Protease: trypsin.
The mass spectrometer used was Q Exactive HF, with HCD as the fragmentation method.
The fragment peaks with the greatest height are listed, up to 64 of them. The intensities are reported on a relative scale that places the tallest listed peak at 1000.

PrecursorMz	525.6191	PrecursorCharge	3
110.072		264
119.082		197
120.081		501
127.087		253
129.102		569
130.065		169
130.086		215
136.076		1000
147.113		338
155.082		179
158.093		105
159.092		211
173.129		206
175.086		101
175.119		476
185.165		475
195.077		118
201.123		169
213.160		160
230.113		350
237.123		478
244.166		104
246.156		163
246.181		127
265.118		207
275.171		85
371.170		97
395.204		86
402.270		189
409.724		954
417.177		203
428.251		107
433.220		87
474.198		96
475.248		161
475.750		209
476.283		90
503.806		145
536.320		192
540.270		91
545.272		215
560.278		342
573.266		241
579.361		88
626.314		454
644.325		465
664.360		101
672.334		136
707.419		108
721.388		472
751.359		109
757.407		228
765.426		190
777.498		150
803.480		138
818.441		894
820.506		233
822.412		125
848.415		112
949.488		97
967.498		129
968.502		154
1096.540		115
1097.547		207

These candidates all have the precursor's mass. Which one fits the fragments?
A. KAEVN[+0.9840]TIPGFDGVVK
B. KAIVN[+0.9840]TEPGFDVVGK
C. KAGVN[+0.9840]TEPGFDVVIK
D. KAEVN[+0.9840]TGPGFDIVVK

Option A.

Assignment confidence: 95%
Annotation: 120.081 -> imm(F) | 129.102 -> y1-H2O | 130.086 -> y1-NH3 | 147.113 -> y1 | 173.129 -> y3^2 | 246.181 -> y2 | 402.270 -> y4 | 409.724 -> y8^2 | 417.177 -> internal PGFD | 428.251 -> b4 | 474.198 -> internal PGFDG | 573.266 -> internal PGFDGV | 626.314 -> b6-H2O | 644.325 -> b6 | 664.360 -> y6 | 721.388 -> y7 | 757.407 -> b7 | 818.441 -> y8